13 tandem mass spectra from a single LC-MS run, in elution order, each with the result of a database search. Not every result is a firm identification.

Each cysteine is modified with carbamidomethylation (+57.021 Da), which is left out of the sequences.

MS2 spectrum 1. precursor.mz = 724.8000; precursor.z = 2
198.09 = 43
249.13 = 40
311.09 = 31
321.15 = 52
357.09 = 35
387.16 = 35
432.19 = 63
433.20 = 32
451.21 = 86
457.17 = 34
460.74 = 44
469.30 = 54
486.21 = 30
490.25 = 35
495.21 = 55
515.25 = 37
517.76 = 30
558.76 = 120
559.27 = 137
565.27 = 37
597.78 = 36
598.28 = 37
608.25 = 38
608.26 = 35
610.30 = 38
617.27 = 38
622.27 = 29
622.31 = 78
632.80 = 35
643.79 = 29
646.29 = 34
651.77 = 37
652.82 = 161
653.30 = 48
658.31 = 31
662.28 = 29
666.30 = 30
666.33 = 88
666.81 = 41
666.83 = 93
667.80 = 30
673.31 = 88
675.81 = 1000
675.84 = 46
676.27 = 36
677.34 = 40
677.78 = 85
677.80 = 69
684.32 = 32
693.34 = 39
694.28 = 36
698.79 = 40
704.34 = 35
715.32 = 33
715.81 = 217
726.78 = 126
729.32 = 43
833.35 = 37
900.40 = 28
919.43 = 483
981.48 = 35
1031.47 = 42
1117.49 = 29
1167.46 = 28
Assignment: S[Phospho]FSQPEAGGSHHK
Probability correct: 0.55
Close rivals: SFS[Phospho]QPEAGGSHHK, 0.35
Peak assignments, taking the likeliest candidate:
b4-H3PO4 432.19
y9-H2O 2+ 451.21
y4-H2O 490.25
y10-H2O 2+ 515.25
y11-H2O 2+ 558.76
y6 622.31
y12-NH3 2+ 632.80
p-H3PO4 2+ 675.81
y7 693.34
p-H2O 2+ 715.81
b7-H3PO4 729.32
y9 919.43
y11-NH3 1117.49

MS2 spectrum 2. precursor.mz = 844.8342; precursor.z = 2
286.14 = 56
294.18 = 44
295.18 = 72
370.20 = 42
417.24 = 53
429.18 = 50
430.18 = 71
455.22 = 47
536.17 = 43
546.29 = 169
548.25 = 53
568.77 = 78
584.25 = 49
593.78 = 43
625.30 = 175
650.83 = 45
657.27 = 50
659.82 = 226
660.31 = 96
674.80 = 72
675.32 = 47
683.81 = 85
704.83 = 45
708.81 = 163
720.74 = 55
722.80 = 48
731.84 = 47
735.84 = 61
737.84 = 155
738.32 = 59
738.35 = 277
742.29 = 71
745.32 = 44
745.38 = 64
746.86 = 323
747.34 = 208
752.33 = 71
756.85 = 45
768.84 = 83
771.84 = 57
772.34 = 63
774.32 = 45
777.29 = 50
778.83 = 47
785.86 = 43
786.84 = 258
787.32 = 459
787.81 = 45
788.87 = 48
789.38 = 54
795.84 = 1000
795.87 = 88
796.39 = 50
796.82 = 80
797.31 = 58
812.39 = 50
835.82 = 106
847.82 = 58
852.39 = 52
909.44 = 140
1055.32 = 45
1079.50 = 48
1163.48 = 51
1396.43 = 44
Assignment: SSS[Phospho]LGST[Phospho]PHEELER
Probability correct: 0.60
Close rivals: SSS[Phospho]LGS[Phospho]TPHEELER, 0.35
Peak assignments, taking the likeliest candidate:
y3 417.24
y7 2+ 455.22
y4 546.29
y10-H3PO4 2+ 568.77
y11-H3PO4 2+ 625.30
y5 675.32
y12-H3PO4 2+ 708.81
y13-H3PO4 2+ 752.33
p-H3PO4 2+ 795.84
y6 812.39
p-H2O 2+ 835.82
y7 909.44
y9-H3PO4 1079.50

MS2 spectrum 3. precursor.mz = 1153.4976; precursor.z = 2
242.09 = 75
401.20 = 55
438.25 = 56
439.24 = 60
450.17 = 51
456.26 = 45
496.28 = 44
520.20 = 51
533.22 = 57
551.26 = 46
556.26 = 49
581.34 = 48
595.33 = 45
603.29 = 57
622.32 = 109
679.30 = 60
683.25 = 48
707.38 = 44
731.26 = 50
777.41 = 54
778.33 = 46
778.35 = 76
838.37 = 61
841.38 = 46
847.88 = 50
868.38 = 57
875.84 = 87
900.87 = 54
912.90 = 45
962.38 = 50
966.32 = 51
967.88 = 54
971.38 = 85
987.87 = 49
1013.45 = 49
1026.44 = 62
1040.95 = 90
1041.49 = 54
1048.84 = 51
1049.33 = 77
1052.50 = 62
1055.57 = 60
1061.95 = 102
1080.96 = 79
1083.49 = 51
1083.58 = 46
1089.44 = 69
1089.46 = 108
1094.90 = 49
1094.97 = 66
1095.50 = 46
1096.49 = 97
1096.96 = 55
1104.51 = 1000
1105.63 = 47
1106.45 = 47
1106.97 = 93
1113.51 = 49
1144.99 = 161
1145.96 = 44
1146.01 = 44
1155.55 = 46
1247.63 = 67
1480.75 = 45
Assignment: SPPRPSPGGLHYS[Phospho]DEDICNK
Probability correct: 0.80
Close rivals: SPPRPSPGGLHY[Phospho]SDEDICNK, 0.05
Peak assignments, taking the likeliest candidate:
b4 438.25
b6 622.32
y6 778.33
y8-H3PO4 962.38
a11 1055.57
b11 1083.58
p-H3PO4 2+ 1104.51
p-NH3 2+ 1144.99

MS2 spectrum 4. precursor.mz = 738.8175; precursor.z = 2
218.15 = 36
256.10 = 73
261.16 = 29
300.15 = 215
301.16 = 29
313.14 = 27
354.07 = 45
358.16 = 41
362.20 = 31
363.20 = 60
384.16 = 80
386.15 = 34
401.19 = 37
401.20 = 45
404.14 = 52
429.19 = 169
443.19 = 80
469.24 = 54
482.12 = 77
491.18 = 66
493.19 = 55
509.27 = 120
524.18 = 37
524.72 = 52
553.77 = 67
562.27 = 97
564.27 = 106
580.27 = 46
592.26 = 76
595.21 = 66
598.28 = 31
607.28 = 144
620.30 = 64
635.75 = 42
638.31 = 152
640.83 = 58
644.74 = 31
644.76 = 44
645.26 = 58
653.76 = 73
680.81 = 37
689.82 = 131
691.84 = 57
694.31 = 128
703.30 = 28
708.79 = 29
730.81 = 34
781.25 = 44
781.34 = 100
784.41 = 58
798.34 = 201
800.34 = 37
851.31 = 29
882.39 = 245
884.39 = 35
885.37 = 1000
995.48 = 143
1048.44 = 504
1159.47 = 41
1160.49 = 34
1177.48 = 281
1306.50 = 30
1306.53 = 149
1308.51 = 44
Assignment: S[Phospho]GEQITSSPVS[Phospho]PK
Probability correct: 0.90
Molecular formula: C55H95N15O28P2
Mass error: +17.5 ppm
Residues whose order the peaks leave open: S1-E3, P9-K13
Peak assignments:
b3-H3PO4 256.10
b3 354.07
b4-H3PO4 384.16
b4 482.12
y10-NH3 2+ 553.77
y10 2+ 562.27
b5 595.21
b6-H3PO4 598.28
y5 607.28
p-H3PO4 2+ 689.82
y6 694.31
y7 781.34
y8-H3PO4 784.41
y8 882.39
y9 995.48
b10-H2O 1048.44

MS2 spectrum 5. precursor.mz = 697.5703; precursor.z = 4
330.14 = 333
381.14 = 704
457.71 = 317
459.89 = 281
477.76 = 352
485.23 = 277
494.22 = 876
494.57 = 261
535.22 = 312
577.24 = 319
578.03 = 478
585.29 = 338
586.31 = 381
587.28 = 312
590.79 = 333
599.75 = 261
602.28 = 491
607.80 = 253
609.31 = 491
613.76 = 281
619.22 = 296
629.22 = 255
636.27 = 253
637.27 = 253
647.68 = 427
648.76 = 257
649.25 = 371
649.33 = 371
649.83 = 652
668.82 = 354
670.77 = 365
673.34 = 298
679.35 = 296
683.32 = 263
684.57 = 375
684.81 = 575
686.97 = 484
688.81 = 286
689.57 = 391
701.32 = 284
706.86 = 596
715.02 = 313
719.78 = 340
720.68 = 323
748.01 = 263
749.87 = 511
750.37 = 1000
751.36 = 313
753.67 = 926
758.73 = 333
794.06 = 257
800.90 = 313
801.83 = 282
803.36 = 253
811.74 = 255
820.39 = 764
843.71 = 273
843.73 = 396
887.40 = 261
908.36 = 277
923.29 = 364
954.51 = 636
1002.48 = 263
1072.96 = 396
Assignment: EEASLLSHS[Phospho]PGTSNQSQPCSPKPIR
Probability correct: 0.45
Close rivals: EEAS[Phospho]LLSHSPGTSNQSQPCSPKPIR, 0.30; EEASLLS[Phospho]HSPGTSNQSQPCSPKPIR, 0.15
Peak assignments, taking the likeliest candidate:
y8 2+ 477.76
y16 3+ 585.29
b12-H2O 2+ 636.27
y11 2+ 649.33
y13 2+ 749.87
y15-NH3 2+ 820.39
y23 3+ 843.73
y8 954.51

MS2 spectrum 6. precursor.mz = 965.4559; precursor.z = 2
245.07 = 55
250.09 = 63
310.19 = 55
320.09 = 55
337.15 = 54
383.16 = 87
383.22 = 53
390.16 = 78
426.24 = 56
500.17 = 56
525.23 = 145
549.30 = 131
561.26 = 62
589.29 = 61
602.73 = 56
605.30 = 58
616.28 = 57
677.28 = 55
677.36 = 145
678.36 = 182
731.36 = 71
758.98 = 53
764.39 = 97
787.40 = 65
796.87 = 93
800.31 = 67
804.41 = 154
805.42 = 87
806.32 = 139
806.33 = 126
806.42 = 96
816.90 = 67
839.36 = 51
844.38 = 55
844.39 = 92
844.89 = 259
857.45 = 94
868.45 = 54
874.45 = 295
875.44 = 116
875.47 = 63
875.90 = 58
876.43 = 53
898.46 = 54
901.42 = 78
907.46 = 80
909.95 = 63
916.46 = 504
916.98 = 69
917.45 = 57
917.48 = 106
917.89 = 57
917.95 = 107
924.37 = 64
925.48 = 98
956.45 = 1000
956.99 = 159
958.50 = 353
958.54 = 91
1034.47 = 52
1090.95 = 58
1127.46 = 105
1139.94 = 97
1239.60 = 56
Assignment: ELPPRPDS[Phospho]PPSAGPAAYK
Probability correct: 0.90
Molecular formula: C83H129N22O29P
Mass error: -3.2 ppm
Residues whose order the peaks leave open: E1-L2, P3-D7, A12-G13, P14-K18
Peak assignments:
y5 549.30
y6-NH3 589.29
y7 677.36
y8 764.39
b7 805.42
y16 2+ 844.39
p-H3PO4 2+ 916.46
p-H2O 2+ 956.45
y10 958.50
y13-H3PO4 1239.60

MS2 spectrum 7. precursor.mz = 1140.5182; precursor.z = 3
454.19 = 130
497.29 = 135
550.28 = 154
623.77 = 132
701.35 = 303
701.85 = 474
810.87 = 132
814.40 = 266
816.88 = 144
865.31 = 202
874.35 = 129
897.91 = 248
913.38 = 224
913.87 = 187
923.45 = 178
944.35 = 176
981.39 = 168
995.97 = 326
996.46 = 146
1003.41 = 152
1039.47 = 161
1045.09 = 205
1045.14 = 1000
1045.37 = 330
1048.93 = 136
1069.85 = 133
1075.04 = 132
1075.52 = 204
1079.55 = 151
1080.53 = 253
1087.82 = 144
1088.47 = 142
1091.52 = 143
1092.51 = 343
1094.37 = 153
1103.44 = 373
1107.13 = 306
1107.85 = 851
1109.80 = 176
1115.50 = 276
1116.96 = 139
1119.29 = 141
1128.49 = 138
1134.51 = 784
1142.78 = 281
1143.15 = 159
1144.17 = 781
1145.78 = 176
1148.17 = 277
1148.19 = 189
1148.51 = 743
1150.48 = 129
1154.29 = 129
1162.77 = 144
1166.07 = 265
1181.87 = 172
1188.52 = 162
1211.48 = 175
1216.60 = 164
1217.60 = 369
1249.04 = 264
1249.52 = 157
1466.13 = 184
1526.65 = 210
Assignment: GTEPS[Phospho]PGGTPQPSRPVS[Phospho]PAGPPEGVPEEAQPPR
Probability correct: 0.70
Close rivals: GTEPSPGGT[Phospho]PQPSRPVS[Phospho]PAGPPEGVPEEAQPPR, 0.10; GT[Phospho]EPSPGGTPQPSRPVS[Phospho]PAGPPEGVPEEAQPPR, 0.05
Peak assignments, taking the likeliest candidate:
b5-H3PO4 454.19
y4 497.29
y13 2+ 701.85
y16 2+ 814.40
y17 2+ 897.91
y8 923.45
y19 2+ 995.97
b21-H2O 2+ 1048.93
y10 1079.55
p-H3PO4 3+ 1107.85
p-H2O 3+ 1134.51
y22 2+ 1166.07
b25 2+ 1249.04
b15 1526.65

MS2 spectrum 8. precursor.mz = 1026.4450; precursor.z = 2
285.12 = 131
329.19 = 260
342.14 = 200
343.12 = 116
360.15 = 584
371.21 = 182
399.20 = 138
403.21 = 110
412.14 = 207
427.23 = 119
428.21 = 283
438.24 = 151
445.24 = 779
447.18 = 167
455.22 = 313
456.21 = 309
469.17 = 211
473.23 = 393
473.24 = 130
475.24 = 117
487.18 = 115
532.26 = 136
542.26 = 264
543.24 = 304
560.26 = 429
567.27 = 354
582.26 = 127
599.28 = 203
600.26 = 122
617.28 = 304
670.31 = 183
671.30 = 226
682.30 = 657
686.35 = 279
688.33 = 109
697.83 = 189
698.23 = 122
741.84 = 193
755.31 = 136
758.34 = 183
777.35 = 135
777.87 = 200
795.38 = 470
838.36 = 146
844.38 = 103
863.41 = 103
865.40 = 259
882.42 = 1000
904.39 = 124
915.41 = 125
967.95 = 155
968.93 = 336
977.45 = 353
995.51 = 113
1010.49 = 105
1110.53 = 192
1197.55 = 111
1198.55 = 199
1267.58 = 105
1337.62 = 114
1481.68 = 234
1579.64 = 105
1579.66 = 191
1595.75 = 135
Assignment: TGSNISGAS[Phospho]SDISLDEQYK
Probability correct: 0.75
Close rivals: TGSNISGASS[Phospho]DISLDEQYK, 0.25
Peak assignments, taking the likeliest candidate:
b4-H2O 342.14
b4-NH3 343.12
b4 360.15
y3 438.24
a5 445.24
b5-H2O 455.22
b5-NH3 456.21
b5 473.23
b6-H2O 542.26
b6-NH3 543.24
b6 560.26
y4 567.27
y10 2+ 599.28
b7-NH3 600.26
b7 617.28
b8-H2O 670.31
b8-NH3 671.30
y5 682.30
b8 688.33
y13-H3PO4 2+ 697.83
y6 795.38
y15-NH3 2+ 838.36
b10-H3PO4 844.38
y7-NH3 865.40
y7 882.42
p-H3PO4 2+ 977.45
y8 995.51
y9 1110.53
y10 1197.55
y12-H3PO4 1337.62
y14-H3PO4 1481.68
y14 1579.64

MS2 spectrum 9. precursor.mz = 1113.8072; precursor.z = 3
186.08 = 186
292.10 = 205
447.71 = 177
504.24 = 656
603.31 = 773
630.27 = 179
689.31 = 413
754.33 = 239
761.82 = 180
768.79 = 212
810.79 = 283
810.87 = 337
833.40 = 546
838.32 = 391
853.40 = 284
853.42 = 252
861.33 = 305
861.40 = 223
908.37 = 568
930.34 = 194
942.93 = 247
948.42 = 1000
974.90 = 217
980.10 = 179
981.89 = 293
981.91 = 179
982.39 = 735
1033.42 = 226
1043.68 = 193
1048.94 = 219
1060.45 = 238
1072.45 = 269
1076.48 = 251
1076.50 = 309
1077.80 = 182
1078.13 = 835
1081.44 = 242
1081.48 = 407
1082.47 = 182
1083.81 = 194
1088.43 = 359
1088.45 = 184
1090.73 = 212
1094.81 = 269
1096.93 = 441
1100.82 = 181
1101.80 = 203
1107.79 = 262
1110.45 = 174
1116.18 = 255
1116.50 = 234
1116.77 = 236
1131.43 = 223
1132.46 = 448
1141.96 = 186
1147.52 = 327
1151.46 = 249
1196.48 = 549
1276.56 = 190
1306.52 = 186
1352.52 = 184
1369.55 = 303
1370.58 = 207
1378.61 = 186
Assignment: KQEEDDSLSDAGTY[Phospho]TIETEAQDTEVEEAR
Probability correct: 0.65
Close rivals: KQEEDDS[Phospho]LSDAGTYTIETEAQDTEVEEAR, 0.10; KQEEDDSLS[Phospho]DAGTYTIETEAQDTEVEEAR, 0.05
Peak assignments, taking the likeliest candidate:
y4 504.24
y5 603.31
b5 630.27
y12 2+ 689.31
y7 833.40
b16-H2O 2+ 908.37
y8 948.42
b17 2+ 981.89
y16 2+ 982.39
y9 1076.48
b19-NH3 2+ 1088.43
y19-NH3 2+ 1088.45
b19 2+ 1096.93
p-H2O 3+ 1107.79
b20 2+ 1132.46
y10 1147.52
b21 2+ 1196.48
y11 1276.56

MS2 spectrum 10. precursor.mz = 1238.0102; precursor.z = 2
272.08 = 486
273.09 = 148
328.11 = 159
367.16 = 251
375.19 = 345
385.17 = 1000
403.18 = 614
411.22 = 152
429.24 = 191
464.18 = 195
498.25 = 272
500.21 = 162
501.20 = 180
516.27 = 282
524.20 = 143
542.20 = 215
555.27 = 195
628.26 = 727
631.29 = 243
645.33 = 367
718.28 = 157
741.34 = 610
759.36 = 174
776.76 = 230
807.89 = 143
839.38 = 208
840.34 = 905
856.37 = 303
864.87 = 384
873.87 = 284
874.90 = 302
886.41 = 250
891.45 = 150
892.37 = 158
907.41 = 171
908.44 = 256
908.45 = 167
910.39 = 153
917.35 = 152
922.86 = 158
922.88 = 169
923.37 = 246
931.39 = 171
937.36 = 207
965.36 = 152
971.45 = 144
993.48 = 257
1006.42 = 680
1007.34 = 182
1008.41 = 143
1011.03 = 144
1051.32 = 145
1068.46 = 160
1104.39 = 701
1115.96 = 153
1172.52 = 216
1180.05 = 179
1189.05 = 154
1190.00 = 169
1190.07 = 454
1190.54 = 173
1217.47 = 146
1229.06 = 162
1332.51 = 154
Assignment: DSSIIDPGTEQDLPS[Phospho]PENSS[Phospho]VK
Probability correct: 0.50
Close rivals: DSSIIDPGTEQDLPS[Phospho]PENS[Phospho]SVK, 0.40; DSSIIDPGTEQDLPSPENS[Phospho]S[Phospho]VK, 0.05
Peak assignments, taking the likeliest candidate:
b3-H2O 272.08
a4 375.19
b4-H2O 385.17
b4 403.18
b5-H2O 498.25
y4 500.21
b5 516.27
internal PGTEQD 628.26
b6 631.29
y6-H3PO4 645.33
y7 840.34
y16-H3PO4 2+ 873.87
b9 886.41
y16 2+ 922.88
y16 2+ isotope 923.37
y17-H3PO4 2+ 931.39
y9-H3PO4 1006.42
y8 1007.34
y9 1104.39
y10 1217.47
y11 1332.51

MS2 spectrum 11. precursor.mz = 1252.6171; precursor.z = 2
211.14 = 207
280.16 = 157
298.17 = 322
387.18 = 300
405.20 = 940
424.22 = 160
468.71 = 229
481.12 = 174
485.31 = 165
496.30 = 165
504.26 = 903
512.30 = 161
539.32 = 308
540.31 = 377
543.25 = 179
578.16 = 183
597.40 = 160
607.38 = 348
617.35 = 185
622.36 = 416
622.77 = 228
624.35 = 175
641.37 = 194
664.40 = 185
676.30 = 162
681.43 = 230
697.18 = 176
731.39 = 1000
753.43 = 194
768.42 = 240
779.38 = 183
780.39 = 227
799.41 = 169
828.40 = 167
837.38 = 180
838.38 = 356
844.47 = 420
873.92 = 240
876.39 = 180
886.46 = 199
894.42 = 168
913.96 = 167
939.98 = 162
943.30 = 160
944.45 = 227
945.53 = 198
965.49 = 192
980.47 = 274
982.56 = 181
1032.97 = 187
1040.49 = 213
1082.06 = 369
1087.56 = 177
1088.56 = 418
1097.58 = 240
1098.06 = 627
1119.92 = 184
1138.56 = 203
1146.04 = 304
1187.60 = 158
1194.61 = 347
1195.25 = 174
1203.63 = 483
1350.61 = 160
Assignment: ITPLSLQTQGSS[Phospho]HETLNIVEEK
Probability correct: 0.50
Close rivals: ITPLSLQTQGS[Phospho]SHETLNIVEEK, 0.40
Peak assignments, taking the likeliest candidate:
y3-H2O 387.18
y3 405.20
y4 504.26
b5 512.30
internal PLSLQ 539.32
b6-H2O 607.38
y5 617.35
y6 731.39
y7 844.47
y15 2+ 876.39
b17 2+ 944.45
y8 945.53
b9 982.56
y18 2+ 1040.49
y10-NH3 1194.61
p-H3PO4 2+ 1203.63

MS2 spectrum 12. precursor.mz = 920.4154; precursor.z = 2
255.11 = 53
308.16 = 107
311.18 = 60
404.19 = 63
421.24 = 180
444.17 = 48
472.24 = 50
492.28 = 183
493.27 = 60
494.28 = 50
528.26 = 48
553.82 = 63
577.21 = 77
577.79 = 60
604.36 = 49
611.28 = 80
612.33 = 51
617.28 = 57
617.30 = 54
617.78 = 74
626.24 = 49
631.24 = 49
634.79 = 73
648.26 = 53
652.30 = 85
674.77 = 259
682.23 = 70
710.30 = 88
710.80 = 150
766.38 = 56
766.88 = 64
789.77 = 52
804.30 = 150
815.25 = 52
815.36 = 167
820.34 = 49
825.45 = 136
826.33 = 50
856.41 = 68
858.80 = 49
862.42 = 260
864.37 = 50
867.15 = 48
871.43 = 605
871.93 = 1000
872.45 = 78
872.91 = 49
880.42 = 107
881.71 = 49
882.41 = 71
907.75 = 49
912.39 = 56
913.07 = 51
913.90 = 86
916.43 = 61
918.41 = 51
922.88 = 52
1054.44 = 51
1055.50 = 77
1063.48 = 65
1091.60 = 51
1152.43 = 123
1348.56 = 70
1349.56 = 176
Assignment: [Gln->pyro-Glu]-QVPIAPVHLSS[Phospho]EDGGDR
Probability correct: 0.80
Close rivals: [Gln->pyro-Glu]-QVPIAPVHLS[Phospho]SEDGGDR, 0.20
Peak assignments, taking the likeliest candidate:
b3 308.16
y4 404.19
b4 421.24
b5 492.28
b12-H3PO4 2+ 612.33
y11 2+ 626.24
y6-NH3 631.24
y6 648.26
b12-H2O 2+ 652.30
y12 2+ 674.77
y13 2+ 710.30
y13 2+ isotope 710.80
y15-H3PO4 2+ 766.38
y15-H3PO4 2+ isotope 766.88
y8-H3PO4 804.30
y7 815.25
y15 2+ 815.36
b8 825.45
p-H3PO4 2+ 871.43
p-H3PO4 2+ isotope 871.93
y10-H3PO4 1054.44
y10 1152.43
y12 1348.56

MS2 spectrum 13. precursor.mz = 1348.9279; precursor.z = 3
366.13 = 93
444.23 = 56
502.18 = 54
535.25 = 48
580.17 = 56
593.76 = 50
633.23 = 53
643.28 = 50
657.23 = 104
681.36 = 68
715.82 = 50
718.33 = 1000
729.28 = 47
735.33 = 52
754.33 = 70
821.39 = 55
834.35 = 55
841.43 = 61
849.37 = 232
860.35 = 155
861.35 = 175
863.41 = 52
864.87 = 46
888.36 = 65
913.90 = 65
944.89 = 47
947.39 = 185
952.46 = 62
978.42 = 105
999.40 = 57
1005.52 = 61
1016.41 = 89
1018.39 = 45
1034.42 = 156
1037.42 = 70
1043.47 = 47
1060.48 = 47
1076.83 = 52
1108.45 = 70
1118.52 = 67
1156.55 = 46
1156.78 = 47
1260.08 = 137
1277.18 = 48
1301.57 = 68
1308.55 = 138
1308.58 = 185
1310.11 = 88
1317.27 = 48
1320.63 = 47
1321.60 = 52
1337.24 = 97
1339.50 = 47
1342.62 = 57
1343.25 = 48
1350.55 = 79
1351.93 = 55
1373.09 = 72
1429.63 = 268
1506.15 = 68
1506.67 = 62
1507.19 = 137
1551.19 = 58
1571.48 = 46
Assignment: NQMGDSNISSPGLQPSTQLSNLGS[Phospho]TETLEEMPSGSQDK
Probability correct: 0.50
Close rivals: NQMGDSNISSPGLQPSTQLSNLGST[Phospho]ETLEEMPSGSQDK, 0.20; NQMGDSNISSPGLQPSTQLSNLGSTET[Phospho]LEEMPSGSQDK, 0.10
Peak assignments, taking the likeliest candidate:
b6 633.23
y7 718.33
y8 849.37
b8 860.35
y16 2+ 888.36
y17 2+ 944.89
b9 947.39
y9 978.42
b10-H2O 1016.41
b10 1034.42
b13 1301.57
y24 2+ 1308.58
y12 1321.60
p-NH3 3+ 1343.25
b14 1429.63
y28 2+ 1506.15

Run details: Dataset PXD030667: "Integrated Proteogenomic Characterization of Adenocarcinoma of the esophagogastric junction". Taxonomy: Homo sapiens. The digesting enzyme was trypsin. Spectra were acquired on autoflex.